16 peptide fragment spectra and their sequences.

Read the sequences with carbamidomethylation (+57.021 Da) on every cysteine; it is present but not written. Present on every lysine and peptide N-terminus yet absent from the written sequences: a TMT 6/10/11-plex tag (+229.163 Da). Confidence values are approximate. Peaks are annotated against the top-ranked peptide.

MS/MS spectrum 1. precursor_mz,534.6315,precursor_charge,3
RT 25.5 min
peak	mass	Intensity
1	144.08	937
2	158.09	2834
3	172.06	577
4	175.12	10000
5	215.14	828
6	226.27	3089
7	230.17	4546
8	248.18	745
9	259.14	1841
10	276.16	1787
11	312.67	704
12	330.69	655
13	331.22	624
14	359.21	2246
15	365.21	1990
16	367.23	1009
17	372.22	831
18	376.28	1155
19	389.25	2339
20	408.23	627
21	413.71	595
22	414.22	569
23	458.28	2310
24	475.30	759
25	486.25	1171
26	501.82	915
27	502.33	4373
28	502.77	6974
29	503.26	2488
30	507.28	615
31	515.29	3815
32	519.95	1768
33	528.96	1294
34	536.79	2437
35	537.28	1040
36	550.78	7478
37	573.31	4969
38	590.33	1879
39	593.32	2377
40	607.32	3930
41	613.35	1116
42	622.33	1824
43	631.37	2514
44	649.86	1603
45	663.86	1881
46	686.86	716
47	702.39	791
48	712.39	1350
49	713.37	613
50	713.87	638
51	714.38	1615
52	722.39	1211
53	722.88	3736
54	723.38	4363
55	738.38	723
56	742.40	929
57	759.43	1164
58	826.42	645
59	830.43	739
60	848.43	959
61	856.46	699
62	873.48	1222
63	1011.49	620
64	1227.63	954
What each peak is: {"175.12": "y1", "550.78": "b7^2", "573.31": "b3", "230.17": "tag ion", "502.33": "y4", "607.32": "b8^2", "515.29": "y8^2", "158.09": "y1-NH3", "631.37": "y5", "389.25": "y3", "458.28": "b2", "359.21": "b1", "365.21": "b4^2", "663.86": "b9^2", "259.14": "y2-NH3", "622.33": "y10^2", "276.16": "y2", "714.38": "b10^2", "712.39": "b4-NH3", "528.96": "p-NH3^3", "873.48": "y7", "486.25": "b6^2", "759.43": "y6", "742.40": "y6-NH3", "372.22": "y3-NH3", "215.14": "internal LT", "856.46": "y7-NH3", "826.42": "b5-NH3", "331.22": "a1", "413.71": "b5-NH3^2"}
Top hit: EVDRNQELLTR
Probability: 99%
Modified residues: only the fixed ones

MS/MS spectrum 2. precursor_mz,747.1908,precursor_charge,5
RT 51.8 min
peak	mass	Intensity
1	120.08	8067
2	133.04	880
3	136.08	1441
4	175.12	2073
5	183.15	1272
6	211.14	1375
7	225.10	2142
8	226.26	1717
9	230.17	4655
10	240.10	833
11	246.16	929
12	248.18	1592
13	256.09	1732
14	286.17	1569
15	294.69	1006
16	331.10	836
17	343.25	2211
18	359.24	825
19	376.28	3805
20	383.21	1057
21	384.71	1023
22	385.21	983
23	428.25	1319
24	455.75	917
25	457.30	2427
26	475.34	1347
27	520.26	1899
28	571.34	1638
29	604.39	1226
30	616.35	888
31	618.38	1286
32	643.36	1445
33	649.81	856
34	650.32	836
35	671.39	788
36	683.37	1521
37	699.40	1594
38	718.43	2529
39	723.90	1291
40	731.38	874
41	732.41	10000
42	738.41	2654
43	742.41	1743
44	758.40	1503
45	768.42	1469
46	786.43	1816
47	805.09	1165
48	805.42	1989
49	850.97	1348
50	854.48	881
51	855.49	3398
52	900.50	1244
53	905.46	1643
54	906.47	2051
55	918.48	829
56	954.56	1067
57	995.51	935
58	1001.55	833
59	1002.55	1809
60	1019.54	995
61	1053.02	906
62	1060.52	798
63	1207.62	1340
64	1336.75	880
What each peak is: {"120.08": "immonium F", "230.17": "tag ion", "376.28": "y1", "855.49": "y5", "718.43": "y4", "457.30": "b2", "343.25": "b1", "805.42": "y18^3 isotope", "786.43": "b5", "1002.55": "y6", "571.34": "b3", "699.40": "b4", "768.42": "b5-H2O", "475.34": "y2", "428.25": "y5^2", "604.39": "y3", "805.09": "y18^3"}
Top hit: LNNQSFGTDLPLVDHQVEEHNIFHNEVK
Probability: 90%
Modified residues: only the fixed ones

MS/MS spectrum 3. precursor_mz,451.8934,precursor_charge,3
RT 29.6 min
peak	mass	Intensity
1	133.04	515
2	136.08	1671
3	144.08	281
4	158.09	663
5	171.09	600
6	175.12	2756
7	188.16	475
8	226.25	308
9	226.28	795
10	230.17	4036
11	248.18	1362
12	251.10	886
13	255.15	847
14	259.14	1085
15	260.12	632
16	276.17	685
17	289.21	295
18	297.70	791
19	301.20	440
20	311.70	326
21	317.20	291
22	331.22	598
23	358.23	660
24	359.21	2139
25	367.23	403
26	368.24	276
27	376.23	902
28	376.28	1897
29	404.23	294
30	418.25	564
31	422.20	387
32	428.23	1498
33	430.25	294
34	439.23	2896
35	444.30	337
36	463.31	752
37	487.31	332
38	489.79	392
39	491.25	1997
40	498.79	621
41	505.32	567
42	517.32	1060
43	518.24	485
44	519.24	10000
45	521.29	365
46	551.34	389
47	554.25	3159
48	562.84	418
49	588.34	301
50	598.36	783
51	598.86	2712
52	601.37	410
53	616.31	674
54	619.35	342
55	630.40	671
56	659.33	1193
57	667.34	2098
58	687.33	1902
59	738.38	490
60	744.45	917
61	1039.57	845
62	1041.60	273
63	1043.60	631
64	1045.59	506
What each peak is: {"519.24": "b2", "230.17": "tag ion", "554.25": "y4", "439.23": "y3", "175.12": "y1", "359.21": "b1", "667.34": "y5", "491.25": "a2", "687.33": "b4", "136.08": "immonium Y", "659.33": "a4", "259.14": "y2-NH3", "276.17": "y2", "158.09": "y1-NH3", "331.22": "a1", "133.04": "immonium C(cam)", "738.38": "y6", "422.20": "y3-NH3"}
Top hit: ECPAIDYTR
Probability: 99%
Modified residues: only the fixed ones

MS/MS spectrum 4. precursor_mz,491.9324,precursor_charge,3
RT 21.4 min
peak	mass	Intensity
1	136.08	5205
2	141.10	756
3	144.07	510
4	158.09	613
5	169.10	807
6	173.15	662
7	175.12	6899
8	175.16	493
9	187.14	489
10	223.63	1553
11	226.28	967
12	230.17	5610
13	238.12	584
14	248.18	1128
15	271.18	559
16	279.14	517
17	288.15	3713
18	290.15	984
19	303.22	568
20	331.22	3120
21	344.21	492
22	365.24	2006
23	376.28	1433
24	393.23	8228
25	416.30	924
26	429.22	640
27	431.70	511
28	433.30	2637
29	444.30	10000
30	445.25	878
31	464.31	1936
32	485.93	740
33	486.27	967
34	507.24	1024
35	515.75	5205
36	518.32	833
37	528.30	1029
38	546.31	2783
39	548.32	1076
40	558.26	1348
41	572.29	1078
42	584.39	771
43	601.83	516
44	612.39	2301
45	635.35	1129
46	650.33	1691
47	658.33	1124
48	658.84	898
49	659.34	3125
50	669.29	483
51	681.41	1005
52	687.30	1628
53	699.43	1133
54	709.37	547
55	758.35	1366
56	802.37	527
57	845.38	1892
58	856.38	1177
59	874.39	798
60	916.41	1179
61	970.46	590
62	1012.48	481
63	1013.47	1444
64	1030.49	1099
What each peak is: {"444.30": "b2", "175.12": "y1", "230.17": "tag ion", "515.75": "y9^2", "288.15": "y4^2", "331.22": "b1", "612.39": "b4", "845.38": "y7-NH3", "650.33": "b10^2", "687.30": "y5-NH3", "223.63": "y3^2", "1013.47": "y9-NH3", "758.35": "y6-NH3", "558.26": "y4-NH3", "916.41": "y8-NH3", "699.43": "b5", "1030.49": "y9", "572.29": "y10^2", "507.24": "y9-NH3^2", "681.41": "b5-H2O", "290.15": "y2", "486.27": "p-H2O^3 isotope", "416.30": "a2", "169.10": "internal PA", "584.39": "a4", "141.10": "internal PA-CO", "485.93": "p-H2O^3", "429.22": "y3-NH3", "158.09": "y1-NH3", "303.22": "a1", "279.14": "y4-H2O^2", "431.70": "y7^2", "1012.48": "y9-H2O"}
Top hit: TLPASAEERDR
Probability: 99%
Modified residues: only the fixed ones

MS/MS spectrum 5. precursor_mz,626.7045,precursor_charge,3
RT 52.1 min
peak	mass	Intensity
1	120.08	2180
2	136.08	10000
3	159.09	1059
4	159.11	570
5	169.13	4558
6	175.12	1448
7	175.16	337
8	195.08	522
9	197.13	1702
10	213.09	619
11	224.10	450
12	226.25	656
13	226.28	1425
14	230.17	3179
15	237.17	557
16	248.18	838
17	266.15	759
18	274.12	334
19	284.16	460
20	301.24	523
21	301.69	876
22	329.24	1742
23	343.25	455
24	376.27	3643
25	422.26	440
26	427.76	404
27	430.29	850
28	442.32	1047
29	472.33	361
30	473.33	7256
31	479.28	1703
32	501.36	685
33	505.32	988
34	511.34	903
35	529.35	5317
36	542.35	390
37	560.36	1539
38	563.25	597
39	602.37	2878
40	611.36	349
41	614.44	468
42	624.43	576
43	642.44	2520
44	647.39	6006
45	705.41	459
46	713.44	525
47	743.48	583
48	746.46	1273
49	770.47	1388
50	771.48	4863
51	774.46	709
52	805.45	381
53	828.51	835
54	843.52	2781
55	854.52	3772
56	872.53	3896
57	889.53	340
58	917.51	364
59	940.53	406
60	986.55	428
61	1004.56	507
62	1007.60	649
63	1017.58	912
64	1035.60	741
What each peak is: {"136.08": "immonium Y", "473.33": "y2", "647.39": "y4", "529.35": "b3", "771.48": "b5", "169.13": "internal PV-CO", "872.53": "b6", "854.52": "b6-H2O", "376.27": "y1", "230.17": "tag ion", "843.52": "y6", "642.44": "b4", "329.24": "b1", "197.13": "internal PV", "560.36": "y3", "746.46": "y5", "442.32": "b2", "1017.58": "b7-H2O", "511.34": "b3-H2O", "266.15": "internal PVS-H2O", "1035.60": "b7", "501.36": "a3", "1007.60": "a7", "624.43": "b4-H2O", "237.17": "y2^2", "301.24": "a1", "284.16": "internal PVS", "422.26": "y6^2", "542.35": "y3-H2O"}
Top hit: VLSLETYPVSSPK
Probability: 99%
Modified residues: only the fixed ones

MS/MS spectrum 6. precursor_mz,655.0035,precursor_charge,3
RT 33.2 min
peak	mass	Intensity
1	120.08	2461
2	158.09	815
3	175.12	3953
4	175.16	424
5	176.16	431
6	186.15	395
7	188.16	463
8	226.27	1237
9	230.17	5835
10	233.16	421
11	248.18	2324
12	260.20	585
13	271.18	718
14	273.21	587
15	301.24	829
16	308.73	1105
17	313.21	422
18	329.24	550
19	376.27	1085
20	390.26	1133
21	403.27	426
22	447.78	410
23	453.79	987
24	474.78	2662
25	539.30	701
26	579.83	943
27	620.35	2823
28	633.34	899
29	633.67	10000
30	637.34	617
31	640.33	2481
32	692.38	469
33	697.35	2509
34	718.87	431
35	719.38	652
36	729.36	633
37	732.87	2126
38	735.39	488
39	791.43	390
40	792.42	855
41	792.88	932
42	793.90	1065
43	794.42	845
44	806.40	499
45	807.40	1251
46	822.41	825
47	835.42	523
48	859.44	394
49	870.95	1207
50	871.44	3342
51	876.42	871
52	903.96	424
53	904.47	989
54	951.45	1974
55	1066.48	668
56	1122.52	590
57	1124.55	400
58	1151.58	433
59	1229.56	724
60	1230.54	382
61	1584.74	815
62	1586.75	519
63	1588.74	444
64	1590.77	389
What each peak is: {"633.67": "p-CH4SO^3", "230.17": "tag ion", "175.12": "y1", "620.35": "y5", "120.08": "immonium F", "951.45": "y8", "793.90": "y11^2", "822.41": "y7", "158.09": "y1-NH3", "271.18": "y2-NH3", "1066.48": "y9", "729.36": "b8^2"}
Top hit: M[+15.9949]KYDESDNAFIR
Probability: 99%
Modified residues: oxidation on M1

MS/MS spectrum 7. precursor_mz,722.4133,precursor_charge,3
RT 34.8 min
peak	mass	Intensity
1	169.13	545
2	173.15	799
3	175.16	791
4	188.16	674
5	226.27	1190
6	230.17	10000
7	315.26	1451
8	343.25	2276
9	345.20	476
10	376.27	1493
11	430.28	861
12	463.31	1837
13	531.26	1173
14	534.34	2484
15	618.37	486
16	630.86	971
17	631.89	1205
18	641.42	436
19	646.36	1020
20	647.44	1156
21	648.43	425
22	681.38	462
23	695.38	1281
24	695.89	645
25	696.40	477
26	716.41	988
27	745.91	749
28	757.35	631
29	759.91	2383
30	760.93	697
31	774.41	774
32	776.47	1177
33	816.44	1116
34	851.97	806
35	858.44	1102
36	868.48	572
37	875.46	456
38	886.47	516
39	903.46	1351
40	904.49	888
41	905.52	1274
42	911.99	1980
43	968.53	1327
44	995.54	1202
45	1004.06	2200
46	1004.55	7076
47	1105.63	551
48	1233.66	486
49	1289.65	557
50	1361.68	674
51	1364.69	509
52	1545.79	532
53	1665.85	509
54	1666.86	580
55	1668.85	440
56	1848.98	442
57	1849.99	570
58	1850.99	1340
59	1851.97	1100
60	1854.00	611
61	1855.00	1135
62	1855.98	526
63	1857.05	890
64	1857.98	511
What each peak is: {"230.17": "tag ion", "534.34": "y3", "759.91": "b9^2", "343.25": "b1", "911.99": "y12^2", "463.31": "y2", "376.27": "y1", "315.26": "a1", "903.46": "b6", "695.38": "b8^2", "905.52": "y6", "631.89": "y7^2", "776.47": "y5", "647.44": "y4", "816.44": "b10^2", "646.36": "b4", "716.41": "p-H2O^3", "630.86": "b7^2", "430.28": "b2", "851.97": "b11^2", "774.41": "b5", "868.48": "y11^2", "886.47": "b12-H2O^2", "618.37": "a4", "696.40": "y8^2", "875.46": "a6"}
Top hit: LSSEQEKEEIASK
Probability: 99%
Modified residues: only the fixed ones

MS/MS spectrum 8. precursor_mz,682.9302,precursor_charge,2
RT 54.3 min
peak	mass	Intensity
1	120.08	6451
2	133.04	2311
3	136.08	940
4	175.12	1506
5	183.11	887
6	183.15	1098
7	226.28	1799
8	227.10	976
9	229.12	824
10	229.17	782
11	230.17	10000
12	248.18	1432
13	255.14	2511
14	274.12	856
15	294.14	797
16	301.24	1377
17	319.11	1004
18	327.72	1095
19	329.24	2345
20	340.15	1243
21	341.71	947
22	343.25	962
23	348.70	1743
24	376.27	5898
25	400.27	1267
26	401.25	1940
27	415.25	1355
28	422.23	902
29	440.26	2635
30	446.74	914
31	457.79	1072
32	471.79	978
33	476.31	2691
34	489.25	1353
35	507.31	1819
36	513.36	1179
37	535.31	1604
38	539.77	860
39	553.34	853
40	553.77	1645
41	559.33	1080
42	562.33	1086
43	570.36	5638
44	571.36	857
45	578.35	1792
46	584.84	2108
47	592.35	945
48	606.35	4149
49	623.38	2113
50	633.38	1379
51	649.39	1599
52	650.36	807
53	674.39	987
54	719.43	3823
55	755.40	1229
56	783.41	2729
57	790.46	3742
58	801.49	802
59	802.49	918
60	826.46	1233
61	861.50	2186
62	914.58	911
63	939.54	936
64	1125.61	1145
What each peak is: {"230.17": "tag ion", "120.08": "immonium F", "376.27": "y1", "329.24": "b1", "401.25": "y5-NH3^2", "301.24": "a1", "400.27": "b2", "801.49": "y5-NH3"}
Top hit: VAFIESLK
Probability: 85%
Modified residues: only the fixed ones

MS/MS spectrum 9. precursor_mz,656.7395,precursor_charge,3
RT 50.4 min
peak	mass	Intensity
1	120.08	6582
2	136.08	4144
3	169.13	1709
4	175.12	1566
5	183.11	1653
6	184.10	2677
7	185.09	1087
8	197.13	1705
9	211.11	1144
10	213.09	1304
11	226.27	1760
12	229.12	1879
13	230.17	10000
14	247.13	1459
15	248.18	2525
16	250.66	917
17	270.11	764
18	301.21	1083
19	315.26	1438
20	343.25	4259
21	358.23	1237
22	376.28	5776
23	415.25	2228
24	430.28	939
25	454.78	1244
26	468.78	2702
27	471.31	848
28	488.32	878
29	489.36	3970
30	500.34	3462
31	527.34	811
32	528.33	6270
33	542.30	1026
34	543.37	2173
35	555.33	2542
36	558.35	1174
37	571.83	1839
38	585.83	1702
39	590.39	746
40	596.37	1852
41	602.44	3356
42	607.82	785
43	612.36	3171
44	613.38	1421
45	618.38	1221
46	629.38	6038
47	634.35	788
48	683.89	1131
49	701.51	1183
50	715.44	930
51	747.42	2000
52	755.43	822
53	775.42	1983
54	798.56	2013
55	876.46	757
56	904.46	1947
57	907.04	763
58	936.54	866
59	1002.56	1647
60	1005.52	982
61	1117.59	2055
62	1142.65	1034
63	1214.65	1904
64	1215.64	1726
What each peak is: {"230.17": "tag ion", "120.08": "immonium F", "376.28": "y1", "489.36": "y2", "602.44": "y3", "468.78": "b6^2", "798.56": "y5", "596.37": "b3-NH3", "585.83": "b8^2", "701.51": "y4", "683.89": "b10^2", "542.30": "b7^2", "250.66": "b2^2", "936.54": "b6", "634.35": "b9^2"}
Top hit: NRLPPEFSPVIIK
Probability: 99%
Modified residues: only the fixed ones

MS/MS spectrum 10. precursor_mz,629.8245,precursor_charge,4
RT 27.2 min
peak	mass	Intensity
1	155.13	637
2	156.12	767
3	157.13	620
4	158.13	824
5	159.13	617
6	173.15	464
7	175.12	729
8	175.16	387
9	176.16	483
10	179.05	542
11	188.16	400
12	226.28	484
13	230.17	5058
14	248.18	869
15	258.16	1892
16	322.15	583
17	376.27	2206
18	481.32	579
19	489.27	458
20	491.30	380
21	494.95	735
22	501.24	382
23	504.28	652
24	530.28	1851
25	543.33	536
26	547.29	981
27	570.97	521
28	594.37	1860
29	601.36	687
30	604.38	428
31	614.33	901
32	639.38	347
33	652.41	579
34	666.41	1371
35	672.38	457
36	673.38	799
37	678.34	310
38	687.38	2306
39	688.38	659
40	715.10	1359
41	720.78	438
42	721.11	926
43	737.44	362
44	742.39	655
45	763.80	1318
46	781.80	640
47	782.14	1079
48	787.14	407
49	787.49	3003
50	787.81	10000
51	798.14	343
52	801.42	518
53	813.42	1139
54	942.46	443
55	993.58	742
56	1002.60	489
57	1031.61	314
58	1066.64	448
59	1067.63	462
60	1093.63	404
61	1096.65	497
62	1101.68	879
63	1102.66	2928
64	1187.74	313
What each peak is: {"230.17": "tag ion", "687.38": "b8^2", "258.16": "y2-CH4SO", "813.42": "y7-CH4SO", "547.29": "b10^3", "614.33": "y5-CH4SO", "175.12": "y1", "504.28": "b9^3", "322.15": "y2", "543.33": "b3", "570.97": "b11^3", "801.42": "b5", "672.38": "b4", "942.46": "y8-CH4SO", "501.24": "y4-CH4SO"}
Top hit: ALEEETKNHEAQIQDM[+15.9949]R
Probability: 90%
Modified residues: oxidation on M16

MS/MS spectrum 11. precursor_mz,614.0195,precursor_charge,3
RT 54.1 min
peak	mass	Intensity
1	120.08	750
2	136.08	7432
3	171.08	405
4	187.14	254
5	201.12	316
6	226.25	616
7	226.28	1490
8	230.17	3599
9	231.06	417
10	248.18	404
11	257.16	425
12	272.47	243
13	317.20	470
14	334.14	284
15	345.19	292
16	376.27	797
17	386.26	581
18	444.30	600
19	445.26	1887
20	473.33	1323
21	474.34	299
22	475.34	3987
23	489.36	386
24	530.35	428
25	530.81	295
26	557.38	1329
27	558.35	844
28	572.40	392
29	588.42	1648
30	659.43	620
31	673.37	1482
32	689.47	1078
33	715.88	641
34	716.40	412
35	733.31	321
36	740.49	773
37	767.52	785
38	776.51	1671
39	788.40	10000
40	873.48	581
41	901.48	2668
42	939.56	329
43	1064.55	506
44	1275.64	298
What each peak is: {"788.40": "b5", "136.08": "immonium Y", "475.34": "y2", "230.17": "tag ion", "901.48": "b6", "445.26": "b2", "776.51": "y5", "588.42": "y3", "673.37": "b4", "689.47": "y4", "558.35": "b3", "1064.55": "b7", "317.20": "b1", "530.35": "a3", "231.06": "internal DD", "572.40": "internal TIK", "939.56": "y6"}
Top hit: SQIDDLYSTIKV
Probability: 99%
Modified residues: only the fixed ones

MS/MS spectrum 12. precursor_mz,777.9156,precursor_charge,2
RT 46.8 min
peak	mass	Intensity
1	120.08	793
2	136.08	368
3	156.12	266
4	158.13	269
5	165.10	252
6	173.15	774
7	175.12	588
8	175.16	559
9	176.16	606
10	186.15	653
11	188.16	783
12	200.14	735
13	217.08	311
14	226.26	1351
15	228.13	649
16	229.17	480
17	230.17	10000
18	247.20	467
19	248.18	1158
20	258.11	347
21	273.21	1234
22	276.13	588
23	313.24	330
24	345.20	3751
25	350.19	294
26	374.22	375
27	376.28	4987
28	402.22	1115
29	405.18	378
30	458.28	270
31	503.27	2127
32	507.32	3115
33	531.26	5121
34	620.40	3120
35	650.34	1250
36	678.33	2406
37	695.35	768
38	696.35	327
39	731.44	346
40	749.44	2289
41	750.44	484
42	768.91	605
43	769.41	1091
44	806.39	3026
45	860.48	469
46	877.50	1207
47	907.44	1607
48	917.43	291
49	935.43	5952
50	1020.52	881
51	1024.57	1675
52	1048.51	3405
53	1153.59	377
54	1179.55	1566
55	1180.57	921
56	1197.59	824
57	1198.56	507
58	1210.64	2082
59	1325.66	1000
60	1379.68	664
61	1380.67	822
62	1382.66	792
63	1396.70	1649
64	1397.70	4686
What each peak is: {"230.17": "tag ion", "935.43": "b6", "531.26": "b3", "376.28": "y1", "345.20": "b1", "1048.51": "b7", "620.40": "y3", "507.32": "y2", "806.39": "b5", "678.33": "b4", "749.44": "y4", "503.27": "a3", "1210.64": "y8", "1024.57": "y6", "907.44": "a6", "1179.55": "b8", "650.34": "a4", "877.50": "y5", "402.22": "b2", "769.41": "p-NH3^2", "1020.52": "a7", "120.08": "immonium F", "768.91": "p-H2O^2", "276.13": "internal FQ", "860.48": "y5-NH3", "405.18": "internal EFQ", "374.22": "a2", "258.11": "internal QE"}
Top hit: DGEFQELMK
Probability: 99%
Modified residues: only the fixed ones

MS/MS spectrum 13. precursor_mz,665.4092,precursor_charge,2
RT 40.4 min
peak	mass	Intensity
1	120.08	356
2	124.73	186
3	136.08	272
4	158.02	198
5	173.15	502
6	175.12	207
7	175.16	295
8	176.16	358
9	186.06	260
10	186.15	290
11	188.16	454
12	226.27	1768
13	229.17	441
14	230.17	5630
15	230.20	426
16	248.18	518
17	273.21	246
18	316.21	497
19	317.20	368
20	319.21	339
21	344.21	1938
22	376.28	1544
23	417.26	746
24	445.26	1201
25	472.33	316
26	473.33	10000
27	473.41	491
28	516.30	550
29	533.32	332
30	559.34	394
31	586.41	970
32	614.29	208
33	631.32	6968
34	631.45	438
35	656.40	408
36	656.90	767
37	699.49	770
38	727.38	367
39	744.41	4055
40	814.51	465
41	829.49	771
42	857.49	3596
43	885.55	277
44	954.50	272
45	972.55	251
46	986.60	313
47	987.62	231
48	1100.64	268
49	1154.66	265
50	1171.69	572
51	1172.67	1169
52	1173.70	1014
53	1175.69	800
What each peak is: {"473.33": "y2", "631.32": "b4", "230.17": "tag ion", "744.41": "b5", "857.49": "b6", "344.21": "b1", "376.28": "y1", "445.26": "b2", "586.41": "y3", "829.49": "a6", "699.49": "y4", "656.90": "p-NH3^2", "417.26": "a2", "516.30": "b3", "814.51": "y5", "656.40": "p-H2O^2", "727.38": "b5-NH3", "986.60": "y7", "885.55": "y6", "614.29": "b4-NH3"}
Top hit: NTADLLPK
Probability: 99%
Modified residues: only the fixed ones

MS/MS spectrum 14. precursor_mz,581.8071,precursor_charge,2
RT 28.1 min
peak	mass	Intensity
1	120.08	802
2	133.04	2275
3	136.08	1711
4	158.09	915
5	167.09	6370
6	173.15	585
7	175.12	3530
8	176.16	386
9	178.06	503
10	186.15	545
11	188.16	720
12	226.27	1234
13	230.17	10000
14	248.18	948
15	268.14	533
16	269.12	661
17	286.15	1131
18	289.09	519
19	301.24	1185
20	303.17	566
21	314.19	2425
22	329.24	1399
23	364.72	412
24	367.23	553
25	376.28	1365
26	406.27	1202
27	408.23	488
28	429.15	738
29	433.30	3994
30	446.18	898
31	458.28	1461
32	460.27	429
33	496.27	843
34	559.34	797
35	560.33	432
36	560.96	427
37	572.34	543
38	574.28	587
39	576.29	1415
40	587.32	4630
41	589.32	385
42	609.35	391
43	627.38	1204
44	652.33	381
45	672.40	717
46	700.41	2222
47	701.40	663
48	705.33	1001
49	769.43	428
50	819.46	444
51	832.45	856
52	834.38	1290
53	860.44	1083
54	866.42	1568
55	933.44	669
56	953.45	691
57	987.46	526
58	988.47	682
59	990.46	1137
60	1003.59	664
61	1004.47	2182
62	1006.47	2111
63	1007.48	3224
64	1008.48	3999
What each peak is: {"230.17": "tag ion", "587.32": "b3", "175.12": "y1", "133.04": "immonium C(cam)", "700.41": "b4", "458.28": "b2", "576.29": "y4", "329.24": "b1", "834.38": "y6", "301.24": "a1", "286.15": "y2-NH3", "860.44": "b5", "705.33": "y5", "158.09": "y1-NH3", "446.18": "y3-NH3", "303.17": "y2"}
Top hit: VEELCQR
Probability: 99%
Modified residues: only the fixed ones

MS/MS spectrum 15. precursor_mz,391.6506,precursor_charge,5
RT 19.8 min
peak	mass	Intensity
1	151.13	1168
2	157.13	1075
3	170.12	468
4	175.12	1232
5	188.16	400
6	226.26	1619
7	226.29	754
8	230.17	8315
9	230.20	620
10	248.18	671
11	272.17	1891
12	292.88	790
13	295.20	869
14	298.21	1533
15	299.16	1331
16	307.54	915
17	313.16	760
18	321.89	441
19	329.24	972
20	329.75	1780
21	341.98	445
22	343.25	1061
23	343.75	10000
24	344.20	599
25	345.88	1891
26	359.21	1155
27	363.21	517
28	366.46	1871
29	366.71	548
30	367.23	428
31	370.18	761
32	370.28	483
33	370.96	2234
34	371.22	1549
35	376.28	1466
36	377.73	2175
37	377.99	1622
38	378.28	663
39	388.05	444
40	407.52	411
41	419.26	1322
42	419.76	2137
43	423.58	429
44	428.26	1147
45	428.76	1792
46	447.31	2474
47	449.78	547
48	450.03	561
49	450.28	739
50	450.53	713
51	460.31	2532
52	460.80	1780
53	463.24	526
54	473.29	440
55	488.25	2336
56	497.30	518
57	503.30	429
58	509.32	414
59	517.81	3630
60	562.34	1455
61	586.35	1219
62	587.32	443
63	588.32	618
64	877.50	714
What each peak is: {"343.75": "b2^2", "230.17": "tag ion", "517.81": "y5^2", "447.31": "y2", "345.88": "b5^3", "460.80": "b4^2", "376.28": "y1", "562.34": "y3", "586.35": "y6^2", "329.24": "b1", "307.54": "b4^3", "588.32": "internal DKD", "388.05": "p-H2O^5", "423.58": "y7^3", "509.32": "b5-H2O^2"}
Top hit: VKPHDKDAK
Probability: 99%
Modified residues: only the fixed ones

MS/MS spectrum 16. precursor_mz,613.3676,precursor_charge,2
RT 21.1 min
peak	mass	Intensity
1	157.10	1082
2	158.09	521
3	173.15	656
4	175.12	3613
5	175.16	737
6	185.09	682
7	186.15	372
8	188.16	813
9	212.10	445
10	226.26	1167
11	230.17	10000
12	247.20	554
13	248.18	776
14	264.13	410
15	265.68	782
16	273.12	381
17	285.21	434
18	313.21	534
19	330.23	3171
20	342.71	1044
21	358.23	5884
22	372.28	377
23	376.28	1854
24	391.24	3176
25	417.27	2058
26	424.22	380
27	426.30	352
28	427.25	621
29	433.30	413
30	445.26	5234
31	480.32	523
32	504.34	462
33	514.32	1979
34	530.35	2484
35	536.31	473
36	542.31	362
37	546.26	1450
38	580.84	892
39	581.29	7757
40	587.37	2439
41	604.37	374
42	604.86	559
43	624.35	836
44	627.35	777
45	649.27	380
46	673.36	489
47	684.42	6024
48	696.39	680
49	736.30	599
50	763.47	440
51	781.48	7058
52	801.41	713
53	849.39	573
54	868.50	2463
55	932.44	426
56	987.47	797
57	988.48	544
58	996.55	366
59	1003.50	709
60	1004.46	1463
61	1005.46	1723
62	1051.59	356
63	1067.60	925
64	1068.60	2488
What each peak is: {"230.17": "tag ion", "781.48": "y6", "684.42": "y5", "358.23": "b1", "445.26": "b2", "391.24": "y6^2", "330.23": "a1", "530.35": "y3", "868.50": "y7", "587.37": "y4", "417.27": "a2", "514.32": "a3", "376.28": "y1", "157.10": "internal SP-CO", "342.71": "y5^2", "185.09": "internal SP", "696.39": "b5", "427.25": "b2-H2O", "604.86": "p-NH3^2", "212.10": "internal GPG", "433.30": "y2", "542.31": "b3"}
Top hit: QSPPGPGK
Probability: 99%
Modified residues: only the fixed ones

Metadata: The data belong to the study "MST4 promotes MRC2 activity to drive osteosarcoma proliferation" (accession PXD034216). Organism(s): Homo sapiens. Experimental condition: strain: SaOS-2; material: osteosarcoma cells; tmt mix: MST4 overexpression and empty vector control, three replicates each. Digestion was done with trypsin. Recorded with HCD fragmentation (instrument: Orbitrap Fusion).